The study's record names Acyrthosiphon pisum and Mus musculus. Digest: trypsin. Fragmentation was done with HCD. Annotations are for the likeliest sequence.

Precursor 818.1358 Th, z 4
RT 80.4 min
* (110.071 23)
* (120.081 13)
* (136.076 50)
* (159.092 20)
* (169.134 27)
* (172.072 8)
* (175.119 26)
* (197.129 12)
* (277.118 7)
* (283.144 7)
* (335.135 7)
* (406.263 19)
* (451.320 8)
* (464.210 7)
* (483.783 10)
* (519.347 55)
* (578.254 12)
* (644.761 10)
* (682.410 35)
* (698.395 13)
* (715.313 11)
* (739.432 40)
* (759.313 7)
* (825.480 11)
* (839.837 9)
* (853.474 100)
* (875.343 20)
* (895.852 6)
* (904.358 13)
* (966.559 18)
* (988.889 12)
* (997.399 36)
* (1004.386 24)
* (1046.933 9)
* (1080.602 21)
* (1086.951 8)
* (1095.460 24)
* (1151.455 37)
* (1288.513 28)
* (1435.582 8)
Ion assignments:
ion	m/z
y1 +R	175.119
y4 +SSD	464.210
y5 +N	578.254
y6 +H	715.313
y7 +C[+57.0215]	875.343
y8 +E	1004.386
y9 +F	1151.455
y10 +H	1288.513
y10(2+)	644.761
y11 +F	1435.582
y13(2+) +EN	839.837
y14(2+) +E	904.358
y15(2+) +W	997.399
y16(2+) +V	1046.933
y17(2+) +P	1095.460
b1 +[+304.2071]-T	406.263
b2 +I	519.347
b3 +Y	682.410
b4 +G	739.432
b5 +N	853.474
b6 +L	966.559
b7 +N	1080.602
y14-17(2+)	895.852
y15-17(2+)	988.889
y17-17(2+)	1086.951
a5	825.480
int. PV-28	169.134
int. GN	172.072
int. PV	197.129
int. FE	277.118
int. YGN	335.135
immonium H	110.071
immonium F	120.081
immonium Y	136.076
immonium W	159.092
Peptide call: [+304.2071]-TIYGNLNPVWEENFHFEC[+57.0215]HNSSDR (0.99)
Mods: a TMTpro tag on the N-terminus and carbamidomethylation on C18
Elemental formula: C138[13C]7H206N38[15N]2O45S
Calculated monoisotopic mass: 3268.4957 Da
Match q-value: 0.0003
From protein: Protein unc-13 homolog A (Unc13a, Q4KUS2)
Precursor neutral mass: 3268.514 Da
Order taken from the database: E12-N13, S21-D23